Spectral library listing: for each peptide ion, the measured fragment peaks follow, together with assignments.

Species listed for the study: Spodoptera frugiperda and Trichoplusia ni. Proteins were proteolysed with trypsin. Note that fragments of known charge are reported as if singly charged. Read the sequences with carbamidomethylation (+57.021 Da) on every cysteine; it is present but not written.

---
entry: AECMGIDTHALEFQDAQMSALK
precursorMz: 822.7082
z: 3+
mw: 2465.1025
mz: [110.07,120.08,129.10,130.09,133.04,136.08,147.11,155.08,156.08,169.13,173.09,175.12,183.15,197.13,201.09,207.11,216.08,230.11,235.11,249.10,253.13,260.20,264.08,270.11,310.21,327.13,349.10,361.12,418.27,549.31,595.28,734.28,748.40,814.40,863.43,878.40,1128.49,1138.56,1267.60,1451.72]
height: [0.452,0.581,0.369,0.208,0.971,0.297,0.396,0.260,0.265,0.198,0.825,0.151,0.201,0.358,0.559,0.378,0.403,0.163,0.322,0.162,1.000,0.225,0.168,0.319,0.298,0.274,0.187,0.688,0.290,0.204,0.205,0.215,0.260,0.158,0.287,0.261,0.147,0.329,0.216,0.249]
assignment: ["immonium H","immonium F","y(1)-H2O","y(1)-NH3","immonium C(cam)",null,"y(1)",null,null,null,"a(2)",null,null,null,"b(2)",null,null,null,null,null,null,"y(2)",null,null,null,null,"int(CMG)","b(3)","y(4)","y(5)",null,null,"y(7)",null,"y(8)",null,null,"y(10)","y(11)","y(13)"]
Probability correct: 0.99

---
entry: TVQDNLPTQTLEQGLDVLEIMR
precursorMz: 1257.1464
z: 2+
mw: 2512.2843
mz: [120.08,173.13,175.12,183.06,201.12,230.08,244.09,294.18,297.12,306.16,319.17,327.17,341.11,358.13,419.24,426.20,444.20,466.24,471.22,494.26,520.27,521.28,548.28,595.28,653.33,654.31,661.37,671.34,760.44,765.39,875.46,878.48,1045.57,1156.61,1173.63,1302.68,1415.76,1516.81,1842.96,1844.94]
height: [0.168,0.178,0.261,0.101,0.122,0.129,0.136,0.145,0.093,0.091,0.093,0.100,0.128,0.208,0.153,0.121,0.135,0.127,0.105,0.096,0.117,0.129,0.147,0.118,0.090,0.128,0.136,0.118,0.277,0.247,0.150,0.232,0.290,0.102,0.142,0.138,0.151,0.239,1.000,0.271]
assignment: [null,"a(2)","y(1)",null,"b(2)","int(DN)","int(QD)",null,null,"y(2)",null,"int(PTQ)",null,null,"y(3)","b(4)-H2O",null,null,"int(QDNL)",null,null,null,"y(4)",null,"b(6)-H2O","b(6)-NH3","y(5)","b(6)","y(6)",null,"y(7)",null,"y(9)","y(10)-NH3","y(10)","y(11)","y(12)","y(13)","y(16)",null]
Probability correct: 0.99